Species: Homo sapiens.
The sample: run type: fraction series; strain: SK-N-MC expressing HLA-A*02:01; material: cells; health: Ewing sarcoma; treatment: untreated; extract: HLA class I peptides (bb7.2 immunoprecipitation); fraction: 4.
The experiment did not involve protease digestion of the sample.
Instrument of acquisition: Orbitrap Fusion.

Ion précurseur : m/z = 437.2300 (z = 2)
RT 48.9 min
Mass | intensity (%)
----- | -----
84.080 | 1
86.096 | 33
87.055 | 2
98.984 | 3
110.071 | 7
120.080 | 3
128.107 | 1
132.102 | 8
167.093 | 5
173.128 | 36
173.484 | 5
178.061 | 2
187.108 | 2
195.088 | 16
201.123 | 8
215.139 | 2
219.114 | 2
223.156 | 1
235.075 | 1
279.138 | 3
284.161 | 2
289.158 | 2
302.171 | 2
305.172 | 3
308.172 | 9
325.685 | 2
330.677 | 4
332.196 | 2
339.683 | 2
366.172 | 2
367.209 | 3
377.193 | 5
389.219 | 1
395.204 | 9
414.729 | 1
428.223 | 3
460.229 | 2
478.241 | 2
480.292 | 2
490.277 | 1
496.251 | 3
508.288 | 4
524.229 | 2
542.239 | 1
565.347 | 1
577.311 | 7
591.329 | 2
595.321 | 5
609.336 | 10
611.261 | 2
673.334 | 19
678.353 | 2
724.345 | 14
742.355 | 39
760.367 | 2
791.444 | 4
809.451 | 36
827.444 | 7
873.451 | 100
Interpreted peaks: {"y1": 132.102, "y2": 279.138, "y3": 366.172, "y6": 673.334, "b2": 201.123, "b4": 395.204, "b5": 508.288, "b6": 595.321, "b7": 742.355, "y2-CH4SO": 215.139, "y3-CH4SO": 302.171, "y6-CH4SO": 609.336, "b4-H2O": 377.193, "b5-H2O": 490.277, "b6-H2O": 577.311, "b6-H2O++": 289.158, "b7-CH4SO": 678.353, "b7-H2O": 724.345, "a2": 173.128, "a4": 367.209, "a5": 480.292, "precursor-H2O++": 428.223, "precursor": 873.451, "internal-GH-CO": 167.093, "internal-GH": 195.088, "internal-SM(+15.99)": 235.075, "internal-LGH": 308.172, "immonium L/I": 86.096, "immonium H": 110.071}
Peptide call: SLGHISM(+15.99)L
P(correct): 99%
Modified residues: oxidation on M7
Elemental formula: C37H64N10O12S
Mass error: +3.3 ppm
Intensity explained: 77%
Cleavages seen: 5 of 7
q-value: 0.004
Source protein: Sister chromatid cohesion protein PDS5 homolog A (PDS5A, Q29RF7)
Residues: 779-786
Protein's organism: Homo sapiens